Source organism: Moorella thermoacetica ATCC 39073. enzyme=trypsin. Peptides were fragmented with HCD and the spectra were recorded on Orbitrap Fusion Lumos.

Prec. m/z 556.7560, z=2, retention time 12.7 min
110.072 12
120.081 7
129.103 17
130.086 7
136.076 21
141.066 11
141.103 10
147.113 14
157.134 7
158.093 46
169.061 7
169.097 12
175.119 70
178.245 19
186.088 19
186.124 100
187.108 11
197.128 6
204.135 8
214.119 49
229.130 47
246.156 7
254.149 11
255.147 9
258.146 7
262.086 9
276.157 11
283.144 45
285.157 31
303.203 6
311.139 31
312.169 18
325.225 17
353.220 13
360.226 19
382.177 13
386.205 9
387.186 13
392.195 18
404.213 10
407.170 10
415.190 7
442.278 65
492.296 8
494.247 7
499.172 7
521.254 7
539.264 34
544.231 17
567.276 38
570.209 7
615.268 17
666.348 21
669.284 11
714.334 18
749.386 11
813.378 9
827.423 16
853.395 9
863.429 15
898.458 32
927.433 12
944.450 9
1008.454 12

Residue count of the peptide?
It contains 9 residues.

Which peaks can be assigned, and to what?
y1 +K 147.113
y2 +E 276.157
y3 +Q 404.213
y4 +Y 567.276
y5 +V 666.348
y6 +M[+15.9949] 813.378
y7 +N 927.433
b2 +NA 186.088
y1-H2O 129.103
y1-NH3 130.086
y2-H2O 258.146
y3-H2O 386.205
y3-NH3 387.186
y6-CH4SO 749.386
y7-CH4SO 863.429
b2-NH3 169.061
a2 158.093
Y immonium 136.076

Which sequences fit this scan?
NANM[+15.9949]VYQEK, probability 99%

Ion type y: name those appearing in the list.
y1, y2, y3, y4, y5, y6 and y7.

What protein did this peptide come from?
Small ribosomal subunit protein uS8 (rpsH, Q2RFR1), residues 14 to 22 (shared; other genes: 1).